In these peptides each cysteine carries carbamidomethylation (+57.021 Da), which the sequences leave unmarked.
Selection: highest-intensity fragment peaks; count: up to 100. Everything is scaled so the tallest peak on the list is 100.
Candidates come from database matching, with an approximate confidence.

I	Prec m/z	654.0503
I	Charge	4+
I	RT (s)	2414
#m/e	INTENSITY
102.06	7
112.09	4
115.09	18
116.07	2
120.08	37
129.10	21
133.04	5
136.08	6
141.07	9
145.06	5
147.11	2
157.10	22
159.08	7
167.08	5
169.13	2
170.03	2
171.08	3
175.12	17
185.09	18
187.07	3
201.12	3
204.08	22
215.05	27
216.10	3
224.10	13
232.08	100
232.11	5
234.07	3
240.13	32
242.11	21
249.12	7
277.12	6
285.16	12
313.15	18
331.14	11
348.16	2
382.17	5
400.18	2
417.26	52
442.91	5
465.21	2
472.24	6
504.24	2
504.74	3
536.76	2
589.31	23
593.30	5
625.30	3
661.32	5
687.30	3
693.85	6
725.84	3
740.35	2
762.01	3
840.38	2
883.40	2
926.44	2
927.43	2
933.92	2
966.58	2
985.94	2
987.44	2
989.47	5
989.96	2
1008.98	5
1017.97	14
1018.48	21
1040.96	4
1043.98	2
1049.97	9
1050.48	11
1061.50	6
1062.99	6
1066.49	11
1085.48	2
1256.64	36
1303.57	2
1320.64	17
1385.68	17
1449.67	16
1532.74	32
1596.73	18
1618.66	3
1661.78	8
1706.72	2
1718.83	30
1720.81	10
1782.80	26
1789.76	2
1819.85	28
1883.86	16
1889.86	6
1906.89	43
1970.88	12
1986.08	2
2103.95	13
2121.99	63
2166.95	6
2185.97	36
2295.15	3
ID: ACVPSGASTGEFEALEM[Oxidation]RDGDKNR
Match confidence: 0.99
Other possibilities: none found
Chemical formula: C105H169N33O41S2
Calculated mass: 2612.1595 Da
Error: +4.8 ppm
Backbone bonds with an ion: 15 of 23
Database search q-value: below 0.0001
From protein: Enolase (eno, A0AAE6M6D2)
Position in protein: 35-58
Annotated peaks:
- E immonium, 102.06
- R-NH3 immonium, 112.09
- F immonium, 120.08
- C(cam) immonium, 133.04
- y1, 175.12
- a2, 204.08
- int. SGA, 216.10
- int. PSG-H2O, 224.10
- b2, 232.08
- int. PSG, 242.11
- int. PSGA, 313.15
- b3, 331.14
- int. FEA, 348.16
- int. PSGAS, 400.18
- y3, 417.26
- y8-CH4SO^2, 472.24
- y8^2, 504.24
- y5, 589.31
- y10-CH4SO^2, 593.30
- y10^2, 625.30
- y6-NH3, 687.30
- y15-NH3^2, 883.40
- y16-NH3^2, 933.92
- y17^2, 985.94
- y8-H2O, 989.47
- y19-CH4SO^2, 1017.97
- y19-CH4SO^2 iso1, 1018.48
- y19-H2O^2, 1040.96
- y19^2, 1049.97
- y11-CH4SO, 1256.64
- y11, 1320.64
- y12-CH4SO, 1385.68
- y12, 1449.67
- y13-CH4SO, 1532.74
- y13, 1596.73
- y14-CH4SO, 1661.78
- y15, 1782.80
- y16-CH4SO, 1819.85
- y16, 1883.86
- y17-CH4SO, 1906.89
- y17, 1970.88
- y20, 2185.97

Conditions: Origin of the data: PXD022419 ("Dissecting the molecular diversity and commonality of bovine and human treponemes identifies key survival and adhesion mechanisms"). Recorded for this sample: material: cell pellet. Peptides were produced with trypsin as the protease. Measured on Q Exactive.